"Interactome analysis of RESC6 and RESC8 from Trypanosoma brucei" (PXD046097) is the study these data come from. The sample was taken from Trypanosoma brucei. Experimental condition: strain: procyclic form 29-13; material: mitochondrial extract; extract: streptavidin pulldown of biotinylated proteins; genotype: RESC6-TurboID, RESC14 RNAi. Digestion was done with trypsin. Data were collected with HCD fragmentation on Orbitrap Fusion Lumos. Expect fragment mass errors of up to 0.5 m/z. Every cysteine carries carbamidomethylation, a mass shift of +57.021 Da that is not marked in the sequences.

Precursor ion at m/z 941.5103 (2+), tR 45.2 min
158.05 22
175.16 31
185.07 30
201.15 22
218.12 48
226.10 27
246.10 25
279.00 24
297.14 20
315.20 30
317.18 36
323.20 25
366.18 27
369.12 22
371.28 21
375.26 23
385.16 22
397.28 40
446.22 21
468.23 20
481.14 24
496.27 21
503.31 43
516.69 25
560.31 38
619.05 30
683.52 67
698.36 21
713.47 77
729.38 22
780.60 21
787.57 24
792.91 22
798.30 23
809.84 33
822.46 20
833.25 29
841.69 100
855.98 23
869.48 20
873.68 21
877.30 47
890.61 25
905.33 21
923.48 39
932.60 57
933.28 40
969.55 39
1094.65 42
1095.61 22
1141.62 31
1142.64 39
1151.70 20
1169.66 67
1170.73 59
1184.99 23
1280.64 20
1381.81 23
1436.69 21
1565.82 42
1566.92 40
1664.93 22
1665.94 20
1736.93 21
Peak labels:
* 218.12 = y2
* 317.18 = y3
* 446.22 = y4
* 503.31 = y5
* 713.47 = y7
* 792.91 = y14 2+
* 841.69 = y15 2+
* 877.30 = y16 2+
* 201.15 = b2
* 1169.66 = b10
* 1436.69 = b13
* 1565.82 = b14
* 1664.93 = b15
* 1151.70 = b10-H2O
* 932.60 = parent-H2O 2+
* 1170.73 = b10 iso1
* 1566.92 = b14 iso1
* 1665.94 = b15 iso1
Peptide: EAPQVERPYVPLGEVAK (99%)
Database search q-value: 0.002 | Source protein: Tetratricopeptide repeat (Tb06.4F7.470, Q585Z1) | Residues: 112-128 | Protein's organism: Trypanosoma brucei | Residues whose order the peaks leave open: Q4-V10, P11-L12, A16-K17